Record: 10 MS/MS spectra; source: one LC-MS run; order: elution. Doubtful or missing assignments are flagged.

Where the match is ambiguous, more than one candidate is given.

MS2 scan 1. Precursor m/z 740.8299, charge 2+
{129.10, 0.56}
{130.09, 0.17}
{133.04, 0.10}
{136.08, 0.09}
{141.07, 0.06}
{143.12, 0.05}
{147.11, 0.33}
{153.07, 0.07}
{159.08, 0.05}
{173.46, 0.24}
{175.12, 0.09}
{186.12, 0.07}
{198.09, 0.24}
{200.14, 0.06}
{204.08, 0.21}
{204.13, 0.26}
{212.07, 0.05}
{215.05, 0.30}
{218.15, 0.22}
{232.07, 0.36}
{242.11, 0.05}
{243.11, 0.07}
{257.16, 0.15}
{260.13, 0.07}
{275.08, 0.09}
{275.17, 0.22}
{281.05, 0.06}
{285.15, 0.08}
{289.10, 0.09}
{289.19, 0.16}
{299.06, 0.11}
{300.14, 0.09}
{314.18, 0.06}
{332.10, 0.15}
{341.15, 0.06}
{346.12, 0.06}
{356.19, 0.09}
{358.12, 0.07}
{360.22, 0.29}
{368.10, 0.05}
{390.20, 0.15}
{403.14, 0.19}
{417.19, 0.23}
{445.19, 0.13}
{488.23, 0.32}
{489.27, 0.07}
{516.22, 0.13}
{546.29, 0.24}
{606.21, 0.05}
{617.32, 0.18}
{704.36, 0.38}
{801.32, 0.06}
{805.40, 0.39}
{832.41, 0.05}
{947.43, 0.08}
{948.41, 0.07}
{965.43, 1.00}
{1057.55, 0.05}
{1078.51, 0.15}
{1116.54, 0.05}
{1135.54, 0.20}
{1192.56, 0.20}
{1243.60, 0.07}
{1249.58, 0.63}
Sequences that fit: no peptide assigned

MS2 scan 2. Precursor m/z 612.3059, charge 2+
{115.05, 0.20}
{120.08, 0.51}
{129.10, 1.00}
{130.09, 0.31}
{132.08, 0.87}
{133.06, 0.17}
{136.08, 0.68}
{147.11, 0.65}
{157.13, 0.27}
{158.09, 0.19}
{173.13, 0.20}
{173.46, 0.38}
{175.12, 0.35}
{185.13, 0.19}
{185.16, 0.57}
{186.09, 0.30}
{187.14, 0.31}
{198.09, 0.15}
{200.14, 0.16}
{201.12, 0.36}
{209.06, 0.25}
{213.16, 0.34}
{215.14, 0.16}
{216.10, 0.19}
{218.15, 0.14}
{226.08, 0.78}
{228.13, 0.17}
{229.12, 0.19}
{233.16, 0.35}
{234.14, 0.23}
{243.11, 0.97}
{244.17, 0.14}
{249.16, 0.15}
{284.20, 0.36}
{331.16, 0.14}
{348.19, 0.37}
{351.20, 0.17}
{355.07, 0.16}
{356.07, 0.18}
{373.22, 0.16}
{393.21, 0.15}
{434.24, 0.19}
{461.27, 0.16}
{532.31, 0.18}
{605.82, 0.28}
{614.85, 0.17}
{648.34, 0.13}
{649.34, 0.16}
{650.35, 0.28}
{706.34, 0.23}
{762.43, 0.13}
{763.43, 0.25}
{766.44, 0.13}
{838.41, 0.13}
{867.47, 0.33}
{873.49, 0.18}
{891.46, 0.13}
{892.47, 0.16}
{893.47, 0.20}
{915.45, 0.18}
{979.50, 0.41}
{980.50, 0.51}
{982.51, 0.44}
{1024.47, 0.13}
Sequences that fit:
- KADAWAAEYAK (low, 60%)
Fragment assignments:
- 129.10: y_1-H2O
- 130.09: y_1-NH3
- 136.08: Imm-Y
- 147.11: y_1
- 200.14: b_2
- 201.12: y_2-NH3
- 218.15: y_2
- 838.41: y_7
- 1024.47: y_9

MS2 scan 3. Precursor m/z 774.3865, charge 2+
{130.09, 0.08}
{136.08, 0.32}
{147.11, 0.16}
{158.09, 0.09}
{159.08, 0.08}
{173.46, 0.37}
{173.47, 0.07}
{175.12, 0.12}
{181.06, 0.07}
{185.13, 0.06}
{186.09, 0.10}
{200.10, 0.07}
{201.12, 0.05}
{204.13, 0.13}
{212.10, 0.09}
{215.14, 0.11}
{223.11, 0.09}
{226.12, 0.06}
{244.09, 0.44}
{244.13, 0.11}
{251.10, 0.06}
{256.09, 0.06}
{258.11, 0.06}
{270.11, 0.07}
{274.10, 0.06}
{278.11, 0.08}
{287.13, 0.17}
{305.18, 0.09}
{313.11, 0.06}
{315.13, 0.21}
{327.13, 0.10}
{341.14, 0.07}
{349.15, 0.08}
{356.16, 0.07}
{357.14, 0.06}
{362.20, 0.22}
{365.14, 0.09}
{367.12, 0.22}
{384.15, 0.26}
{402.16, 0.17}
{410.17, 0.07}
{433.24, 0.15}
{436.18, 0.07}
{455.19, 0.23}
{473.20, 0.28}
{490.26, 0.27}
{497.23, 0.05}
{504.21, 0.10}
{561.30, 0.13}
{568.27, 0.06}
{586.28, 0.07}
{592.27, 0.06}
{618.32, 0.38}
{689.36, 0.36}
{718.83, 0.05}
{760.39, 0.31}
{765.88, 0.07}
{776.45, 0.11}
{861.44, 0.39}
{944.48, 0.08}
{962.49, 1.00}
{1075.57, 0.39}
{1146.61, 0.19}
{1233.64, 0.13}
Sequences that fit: unassigned

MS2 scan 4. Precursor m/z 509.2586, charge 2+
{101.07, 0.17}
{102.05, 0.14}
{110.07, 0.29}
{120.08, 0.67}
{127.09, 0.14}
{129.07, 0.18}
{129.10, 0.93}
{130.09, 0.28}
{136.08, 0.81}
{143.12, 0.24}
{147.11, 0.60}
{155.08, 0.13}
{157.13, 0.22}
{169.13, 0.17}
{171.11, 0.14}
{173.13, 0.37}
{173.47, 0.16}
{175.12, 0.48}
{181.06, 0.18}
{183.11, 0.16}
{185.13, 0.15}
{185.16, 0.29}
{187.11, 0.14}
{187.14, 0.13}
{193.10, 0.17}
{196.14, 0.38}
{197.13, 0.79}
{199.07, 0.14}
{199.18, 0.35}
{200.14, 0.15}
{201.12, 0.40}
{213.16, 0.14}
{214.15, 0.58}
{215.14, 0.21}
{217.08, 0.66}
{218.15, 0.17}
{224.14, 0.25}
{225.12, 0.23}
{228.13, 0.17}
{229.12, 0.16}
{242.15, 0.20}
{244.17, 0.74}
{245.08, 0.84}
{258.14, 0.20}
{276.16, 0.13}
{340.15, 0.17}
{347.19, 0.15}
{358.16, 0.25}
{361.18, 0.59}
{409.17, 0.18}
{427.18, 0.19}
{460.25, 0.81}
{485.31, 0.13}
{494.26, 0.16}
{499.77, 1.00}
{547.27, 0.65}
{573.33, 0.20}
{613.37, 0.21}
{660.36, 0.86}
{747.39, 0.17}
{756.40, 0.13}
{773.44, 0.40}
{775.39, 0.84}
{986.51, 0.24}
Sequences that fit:
- DELIAEAEK (fairly high, 90%)
Monoisotopic mass: 1016.5026 Da; Cleavages seen: 6 of 8
Fragment assignments:
- 102.05: Imm-E
- 129.10: y_1-H2O
- 130.09: y_1-NH3
- 147.11: y_1
- 217.08: a_2
- 245.08: b_2
- 258.14: y_2-H2O
- 276.16: y_2
- 340.15: b_3-H2O
- 347.19: y_3
- 358.16: b_3
- 547.27: y_5
- 660.36: y_6
- 773.44: y_7

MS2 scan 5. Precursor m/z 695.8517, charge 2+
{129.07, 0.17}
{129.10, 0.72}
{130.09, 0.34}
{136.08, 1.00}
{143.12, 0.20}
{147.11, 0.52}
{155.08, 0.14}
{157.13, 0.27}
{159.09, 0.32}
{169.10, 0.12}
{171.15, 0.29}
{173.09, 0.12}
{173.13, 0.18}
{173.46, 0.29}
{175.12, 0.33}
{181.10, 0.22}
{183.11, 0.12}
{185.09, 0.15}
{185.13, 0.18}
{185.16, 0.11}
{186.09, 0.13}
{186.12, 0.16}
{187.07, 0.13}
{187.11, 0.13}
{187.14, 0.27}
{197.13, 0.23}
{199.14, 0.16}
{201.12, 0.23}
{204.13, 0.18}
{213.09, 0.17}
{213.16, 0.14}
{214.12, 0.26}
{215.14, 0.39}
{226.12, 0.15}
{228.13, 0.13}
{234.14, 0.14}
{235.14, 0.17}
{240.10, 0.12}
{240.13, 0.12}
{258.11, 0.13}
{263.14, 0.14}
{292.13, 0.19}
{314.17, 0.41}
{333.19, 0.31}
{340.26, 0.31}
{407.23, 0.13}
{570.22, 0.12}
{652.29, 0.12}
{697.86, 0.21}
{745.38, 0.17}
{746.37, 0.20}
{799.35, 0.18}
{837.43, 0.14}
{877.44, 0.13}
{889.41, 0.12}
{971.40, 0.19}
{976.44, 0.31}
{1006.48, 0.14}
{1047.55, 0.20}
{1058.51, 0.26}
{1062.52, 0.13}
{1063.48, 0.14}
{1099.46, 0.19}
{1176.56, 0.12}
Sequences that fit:
- LTLSDRDQEWK (fairly high, 85%)
Monoisotopic mass: 1389.6888 Da; Cleavages seen: 4 of 10
Fragment assignments:
- 129.10: y_1-H2O
- 130.09: y_1-NH3
- 147.11: y_1
- 159.09: Imm-W
- 187.14: a_2
- 197.13: b_2-H2O
- 215.14: b_2
- 333.19: y_2
- 1058.51: b_9
- 1063.48: y_8
- 1176.56: y_9

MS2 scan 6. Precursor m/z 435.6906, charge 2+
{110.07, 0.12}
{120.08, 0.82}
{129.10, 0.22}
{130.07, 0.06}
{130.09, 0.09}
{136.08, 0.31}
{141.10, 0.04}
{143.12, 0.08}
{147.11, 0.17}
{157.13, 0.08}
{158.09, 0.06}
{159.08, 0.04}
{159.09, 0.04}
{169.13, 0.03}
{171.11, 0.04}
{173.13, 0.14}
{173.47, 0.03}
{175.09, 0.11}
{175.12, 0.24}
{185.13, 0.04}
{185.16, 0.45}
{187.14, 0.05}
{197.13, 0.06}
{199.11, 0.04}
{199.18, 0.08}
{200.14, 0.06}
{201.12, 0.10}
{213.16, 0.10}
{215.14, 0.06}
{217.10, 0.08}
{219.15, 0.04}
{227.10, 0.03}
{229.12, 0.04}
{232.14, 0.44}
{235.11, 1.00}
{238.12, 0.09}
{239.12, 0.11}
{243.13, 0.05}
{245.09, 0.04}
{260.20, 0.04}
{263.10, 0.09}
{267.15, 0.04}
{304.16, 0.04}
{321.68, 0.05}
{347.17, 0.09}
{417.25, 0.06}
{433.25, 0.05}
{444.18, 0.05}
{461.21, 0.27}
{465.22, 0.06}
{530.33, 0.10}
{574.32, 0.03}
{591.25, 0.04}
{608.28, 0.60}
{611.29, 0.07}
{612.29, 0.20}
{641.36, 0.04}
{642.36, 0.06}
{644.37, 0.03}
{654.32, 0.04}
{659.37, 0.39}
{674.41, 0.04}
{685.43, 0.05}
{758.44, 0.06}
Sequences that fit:
- DFFNDGR (fairly high, 85%)
Monoisotopic mass: 869.3668 Da; Cleavages seen: 5 of 6
Fragment assignments:
- 120.08: Imm-F
- 158.09: y_1-NH3
- 175.12: y_1
- 232.14: y_2
- 235.11: a_2
- 245.09: b_2-H2O
- 263.10: b_2
- 347.17: y_3
- 444.18: y_4-NH3
- 461.21: y_4
- 591.25: y_5-NH3
- 608.28: y_5

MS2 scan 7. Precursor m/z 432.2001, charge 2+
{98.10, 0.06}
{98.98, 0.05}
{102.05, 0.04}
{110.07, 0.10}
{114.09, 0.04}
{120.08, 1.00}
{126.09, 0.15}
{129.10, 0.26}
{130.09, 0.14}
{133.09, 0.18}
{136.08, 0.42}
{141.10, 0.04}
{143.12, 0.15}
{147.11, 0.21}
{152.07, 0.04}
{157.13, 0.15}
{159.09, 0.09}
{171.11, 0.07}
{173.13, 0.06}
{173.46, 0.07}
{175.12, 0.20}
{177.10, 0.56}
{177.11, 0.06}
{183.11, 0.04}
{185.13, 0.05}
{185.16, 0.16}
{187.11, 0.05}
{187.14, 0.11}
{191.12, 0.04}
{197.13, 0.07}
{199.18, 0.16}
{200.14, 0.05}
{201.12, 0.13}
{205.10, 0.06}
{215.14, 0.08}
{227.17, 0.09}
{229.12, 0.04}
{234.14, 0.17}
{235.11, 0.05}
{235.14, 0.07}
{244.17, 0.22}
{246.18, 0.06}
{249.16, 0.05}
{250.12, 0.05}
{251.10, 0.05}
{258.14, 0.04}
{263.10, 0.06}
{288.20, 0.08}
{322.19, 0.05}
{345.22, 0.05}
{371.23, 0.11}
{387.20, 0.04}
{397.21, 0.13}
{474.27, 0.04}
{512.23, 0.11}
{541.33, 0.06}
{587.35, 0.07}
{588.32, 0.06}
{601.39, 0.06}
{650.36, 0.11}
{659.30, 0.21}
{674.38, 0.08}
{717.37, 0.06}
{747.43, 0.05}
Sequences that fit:
- GFFDYSK (fairly high, 85%)
Monoisotopic mass: 862.3861 Da; Cleavages seen: 5 of 6
Fragment assignments:
- 120.08: Imm-F
- 129.10: y_1-H2O
- 130.09: y_1-NH3
- 136.08: Imm-Y
- 147.11: y_1
- 177.10: a_2
- 205.10: b_2
- 234.14: y_2
- 235.11: int. FD-CO
- 251.10: int. YS
- 263.10: int. FD
- 397.21: y_3
- 512.23: y_4
- 659.30: y_5

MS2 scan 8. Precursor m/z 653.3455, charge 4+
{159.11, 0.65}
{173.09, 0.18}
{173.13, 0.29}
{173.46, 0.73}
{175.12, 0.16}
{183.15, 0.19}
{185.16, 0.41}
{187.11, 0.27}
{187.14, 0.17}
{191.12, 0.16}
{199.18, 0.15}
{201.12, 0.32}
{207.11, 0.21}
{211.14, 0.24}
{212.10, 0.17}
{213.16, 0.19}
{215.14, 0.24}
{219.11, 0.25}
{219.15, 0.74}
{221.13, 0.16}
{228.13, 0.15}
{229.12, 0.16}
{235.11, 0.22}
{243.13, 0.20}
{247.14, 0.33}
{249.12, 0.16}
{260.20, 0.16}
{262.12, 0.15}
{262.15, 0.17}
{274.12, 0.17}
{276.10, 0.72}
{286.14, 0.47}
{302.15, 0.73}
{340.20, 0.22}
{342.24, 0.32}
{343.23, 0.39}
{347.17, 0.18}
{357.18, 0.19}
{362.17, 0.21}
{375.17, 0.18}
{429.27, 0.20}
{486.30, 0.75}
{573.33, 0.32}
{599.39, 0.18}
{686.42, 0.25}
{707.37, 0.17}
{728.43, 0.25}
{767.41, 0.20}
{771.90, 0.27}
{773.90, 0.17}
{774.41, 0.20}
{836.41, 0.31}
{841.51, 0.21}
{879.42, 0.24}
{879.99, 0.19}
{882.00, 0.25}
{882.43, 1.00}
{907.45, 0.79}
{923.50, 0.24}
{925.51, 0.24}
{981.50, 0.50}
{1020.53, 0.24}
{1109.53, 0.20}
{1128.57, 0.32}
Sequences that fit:
- AGM[Oxidation]VFSGVSPDNHLVEIIEIPNKK (fairly high, 90%)
Monoisotopic mass: 2609.3523 Da; Cleavages seen: 8 of 23
Fragment assignments:
- 212.10: b_3-CH4SO
- 276.10: b_3
- 347.17: a_4
- 375.17: b_4
- 486.30: y_4
- 599.39: y_5
- 728.43: y_6
- 841.51: y_7
- 879.99: y_15^2+
- 923.50: y_16^2+

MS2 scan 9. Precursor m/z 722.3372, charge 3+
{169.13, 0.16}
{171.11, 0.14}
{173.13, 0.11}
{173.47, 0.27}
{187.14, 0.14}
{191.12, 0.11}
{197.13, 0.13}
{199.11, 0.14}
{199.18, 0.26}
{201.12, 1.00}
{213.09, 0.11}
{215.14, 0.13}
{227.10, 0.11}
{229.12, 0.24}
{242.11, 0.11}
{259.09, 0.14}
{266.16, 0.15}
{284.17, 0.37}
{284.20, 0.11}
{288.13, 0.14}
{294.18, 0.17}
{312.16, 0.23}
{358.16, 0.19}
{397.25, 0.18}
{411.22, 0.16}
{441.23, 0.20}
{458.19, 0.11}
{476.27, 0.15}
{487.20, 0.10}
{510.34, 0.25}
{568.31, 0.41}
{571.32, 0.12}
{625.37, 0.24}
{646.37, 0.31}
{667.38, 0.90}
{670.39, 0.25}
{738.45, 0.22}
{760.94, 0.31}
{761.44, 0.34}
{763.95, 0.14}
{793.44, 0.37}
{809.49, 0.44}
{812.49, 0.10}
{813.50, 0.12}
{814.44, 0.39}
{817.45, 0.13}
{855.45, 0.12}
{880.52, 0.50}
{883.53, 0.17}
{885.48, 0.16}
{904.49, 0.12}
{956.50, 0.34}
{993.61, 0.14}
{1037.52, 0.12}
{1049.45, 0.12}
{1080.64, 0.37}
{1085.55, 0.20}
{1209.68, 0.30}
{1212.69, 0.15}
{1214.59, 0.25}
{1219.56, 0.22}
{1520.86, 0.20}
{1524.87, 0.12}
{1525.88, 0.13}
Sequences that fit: unknown

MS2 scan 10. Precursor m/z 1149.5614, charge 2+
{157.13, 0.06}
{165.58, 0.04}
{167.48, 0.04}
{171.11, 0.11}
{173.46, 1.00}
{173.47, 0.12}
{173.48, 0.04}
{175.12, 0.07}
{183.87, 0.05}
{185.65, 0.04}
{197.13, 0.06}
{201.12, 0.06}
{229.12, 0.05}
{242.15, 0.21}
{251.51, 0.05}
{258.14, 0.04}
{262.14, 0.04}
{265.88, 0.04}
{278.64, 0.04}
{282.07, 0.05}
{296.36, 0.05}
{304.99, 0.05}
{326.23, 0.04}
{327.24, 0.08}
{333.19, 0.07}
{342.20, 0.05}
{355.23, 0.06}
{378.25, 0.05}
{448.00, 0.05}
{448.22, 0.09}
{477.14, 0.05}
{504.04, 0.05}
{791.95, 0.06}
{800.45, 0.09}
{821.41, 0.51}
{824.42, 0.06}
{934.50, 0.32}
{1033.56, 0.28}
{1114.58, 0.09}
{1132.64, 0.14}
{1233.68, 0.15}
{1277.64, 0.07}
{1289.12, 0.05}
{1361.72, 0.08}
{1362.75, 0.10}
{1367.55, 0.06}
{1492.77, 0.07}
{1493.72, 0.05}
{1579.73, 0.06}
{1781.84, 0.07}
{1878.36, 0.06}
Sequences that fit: unassigned

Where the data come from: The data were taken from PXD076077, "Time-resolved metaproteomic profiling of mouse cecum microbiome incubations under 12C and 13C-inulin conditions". Proteolysis: trypsin. Run on Orbitrap Fusion, fragmented with HCD.